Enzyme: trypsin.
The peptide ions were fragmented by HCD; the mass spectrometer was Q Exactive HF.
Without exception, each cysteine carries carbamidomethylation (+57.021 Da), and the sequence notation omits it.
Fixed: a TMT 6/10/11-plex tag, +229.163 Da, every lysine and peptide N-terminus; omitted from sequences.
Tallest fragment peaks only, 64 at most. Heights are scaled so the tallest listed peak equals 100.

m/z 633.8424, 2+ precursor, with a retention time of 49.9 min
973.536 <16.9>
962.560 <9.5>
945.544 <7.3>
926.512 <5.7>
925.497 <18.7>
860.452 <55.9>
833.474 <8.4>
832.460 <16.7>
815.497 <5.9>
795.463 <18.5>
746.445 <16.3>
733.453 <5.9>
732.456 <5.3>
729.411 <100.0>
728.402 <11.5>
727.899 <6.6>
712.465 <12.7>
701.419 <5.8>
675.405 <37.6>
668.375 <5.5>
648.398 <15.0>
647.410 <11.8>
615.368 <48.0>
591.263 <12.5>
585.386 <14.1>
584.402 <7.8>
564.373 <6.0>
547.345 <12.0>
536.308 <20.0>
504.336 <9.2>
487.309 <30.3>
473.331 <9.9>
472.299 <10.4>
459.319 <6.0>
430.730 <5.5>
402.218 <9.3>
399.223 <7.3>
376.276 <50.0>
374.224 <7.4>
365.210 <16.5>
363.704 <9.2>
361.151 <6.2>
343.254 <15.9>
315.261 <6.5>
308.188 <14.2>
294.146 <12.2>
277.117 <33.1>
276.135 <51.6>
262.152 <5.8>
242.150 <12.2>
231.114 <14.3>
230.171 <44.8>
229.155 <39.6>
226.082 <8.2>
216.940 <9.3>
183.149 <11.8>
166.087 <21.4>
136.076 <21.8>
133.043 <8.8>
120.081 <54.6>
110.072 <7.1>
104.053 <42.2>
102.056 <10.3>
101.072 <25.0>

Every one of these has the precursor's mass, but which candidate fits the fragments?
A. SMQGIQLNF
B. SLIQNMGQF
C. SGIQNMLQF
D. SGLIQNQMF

Choose C, SGIQNMLQF. Matches among the b and y ions: 1 for A, 3 for B, 8 for C and 3 for D.

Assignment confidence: 0.99
Peak identities:
729.411 → b_5
860.452 → b_6
120.081 → immonium F
276.135 → y_2-H2O
615.368 → b_4
230.171 → tag ion
104.053 → immonium M
277.117 → y_2-NH3
487.309 → b_3
101.072 → immonium Q
166.087 → y_1
973.536 → b_7
832.460 → a_6
294.146 → y_2
374.224 → b_2
945.544 → a_7
459.319 → a_3
701.419 → a_5